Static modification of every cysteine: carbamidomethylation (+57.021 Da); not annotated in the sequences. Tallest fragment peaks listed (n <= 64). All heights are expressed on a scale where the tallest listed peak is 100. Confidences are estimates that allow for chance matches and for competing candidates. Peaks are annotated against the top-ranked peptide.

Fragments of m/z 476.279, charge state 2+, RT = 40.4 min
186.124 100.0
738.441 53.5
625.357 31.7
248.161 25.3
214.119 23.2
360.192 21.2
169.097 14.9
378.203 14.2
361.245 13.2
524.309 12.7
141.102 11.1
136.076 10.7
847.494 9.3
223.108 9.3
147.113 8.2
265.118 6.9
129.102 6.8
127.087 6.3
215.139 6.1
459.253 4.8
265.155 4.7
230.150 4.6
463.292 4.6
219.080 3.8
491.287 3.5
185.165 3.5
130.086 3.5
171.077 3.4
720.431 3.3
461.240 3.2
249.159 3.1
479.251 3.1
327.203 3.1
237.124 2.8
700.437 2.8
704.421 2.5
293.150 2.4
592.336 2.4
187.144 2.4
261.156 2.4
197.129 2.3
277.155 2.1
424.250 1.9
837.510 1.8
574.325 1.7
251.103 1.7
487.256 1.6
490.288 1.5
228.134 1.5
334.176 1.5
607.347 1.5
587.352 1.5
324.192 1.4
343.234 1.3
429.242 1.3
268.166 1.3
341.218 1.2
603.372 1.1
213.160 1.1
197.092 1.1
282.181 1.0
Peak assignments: 129.102 y1-H2O, 130.086 y1-NH3, 136.076 imm Y, 147.113 y1, 185.165 internal VI-CO, 186.124 a2, 187.144 internal IT-CO, 197.092 b2-NH3, 197.129 internal IT-H2O, 213.160 internal VI, 214.119 b2, 215.139 internal IT, 230.150 y2-H2O, 237.124 internal TY-CO, 248.161 y2, 249.159 internal YI-CO, 265.118 internal TY, 277.155 internal YI, 327.203 b3, 343.234 y3-H2O, 360.192 internal ITY-H2O, 361.245 y3, 378.203 internal ITY, 479.251 internal TYIT, 491.287 internal ITYI, 524.309 y4, 607.347 y5-H2O, 625.357 y5, 720.431 y6-H2O, 738.441 y6, 837.510 y7
Potential peptides:
#1 NVITYITK (99%)
Calculated monoisotopic mass: 950.5437 Da | Intensity explained: 78% | Cleavages seen: 7 of 7 | Protein match: histidine kinase (SMUL_0766, A0AA86AJT9) | Residues: 109-116 | Precursor neutral mass: 950.543 Da | Order not shown by the fragments: none

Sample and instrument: Species listed for the study: Sulfurospirillum multivorans and Sulfurospirillum cavolei NBRC 109482. Protein cleavage by trypsin. Data were collected with HCD fragmentation on Orbitrap Fusion.